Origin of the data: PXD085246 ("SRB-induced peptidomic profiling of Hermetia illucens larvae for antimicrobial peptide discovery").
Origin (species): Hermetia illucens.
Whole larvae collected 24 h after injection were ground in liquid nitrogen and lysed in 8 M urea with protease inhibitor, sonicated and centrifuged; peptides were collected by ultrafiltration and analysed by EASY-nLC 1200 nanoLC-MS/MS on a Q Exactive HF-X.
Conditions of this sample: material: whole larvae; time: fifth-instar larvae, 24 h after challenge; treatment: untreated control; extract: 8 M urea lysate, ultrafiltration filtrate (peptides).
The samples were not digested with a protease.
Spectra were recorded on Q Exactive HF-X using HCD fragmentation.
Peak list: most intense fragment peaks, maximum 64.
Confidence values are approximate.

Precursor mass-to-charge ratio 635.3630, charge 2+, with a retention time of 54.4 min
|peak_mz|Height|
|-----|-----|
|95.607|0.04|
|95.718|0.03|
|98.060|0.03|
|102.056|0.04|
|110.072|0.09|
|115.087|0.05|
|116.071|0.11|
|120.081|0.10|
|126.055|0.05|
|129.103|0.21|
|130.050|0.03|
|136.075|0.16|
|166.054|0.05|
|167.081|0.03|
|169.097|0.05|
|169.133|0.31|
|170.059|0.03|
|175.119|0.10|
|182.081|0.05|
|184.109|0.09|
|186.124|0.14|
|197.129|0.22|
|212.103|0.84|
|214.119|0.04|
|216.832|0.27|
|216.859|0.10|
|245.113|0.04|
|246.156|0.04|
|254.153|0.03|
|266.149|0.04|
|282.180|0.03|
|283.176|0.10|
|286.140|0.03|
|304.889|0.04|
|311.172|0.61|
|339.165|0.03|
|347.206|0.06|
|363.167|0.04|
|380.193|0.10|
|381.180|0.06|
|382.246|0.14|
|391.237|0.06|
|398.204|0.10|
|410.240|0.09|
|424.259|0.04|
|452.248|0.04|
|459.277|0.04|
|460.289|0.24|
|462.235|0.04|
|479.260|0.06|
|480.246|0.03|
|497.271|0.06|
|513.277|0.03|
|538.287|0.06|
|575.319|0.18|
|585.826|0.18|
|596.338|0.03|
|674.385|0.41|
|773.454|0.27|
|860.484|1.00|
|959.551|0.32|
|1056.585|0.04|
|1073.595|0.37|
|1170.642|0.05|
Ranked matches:
- VPNVSVVDLTAR (confidence 99%)
Modifications: none; Monoisotopic mass: 1268.7089 Da; Error: +2.0 ppm; Backbone bonds with an ion: 11 of 11; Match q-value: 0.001; From protein: Glyceraldehyde-3-phosphate dehydrogenase (HERILL_LOCUS2364, A0A411NQF0); Protein positions: 234-245; Taxon: Hermetia illucens; Neutral mass: 1268.711 Da; Residues whose order the peaks leave open: none
Peaks accounted for: 169.133 a2+, 175.119 y1+, 184.109 internal PN-CO, 186.124 internal NV-CO, 197.129 b2+, 212.103 internal PN, 214.119 internal NV, 246.156 y2+, 283.176 a3+, 311.172 b3+, 347.206 y3+, 382.246 a4+, 398.204 internal PNVS, 410.240 b4+, 460.289 y4+, 479.260 b5-H2O+, 480.246 b5-NH3+, 497.271 b5+, 575.319 y5+, 585.826 y11++, 596.338 b6+, 674.385 y6+, 773.454 y7+, 860.484 y8+, 959.551 y9+, 1073.595 y10+, 1170.642 y11+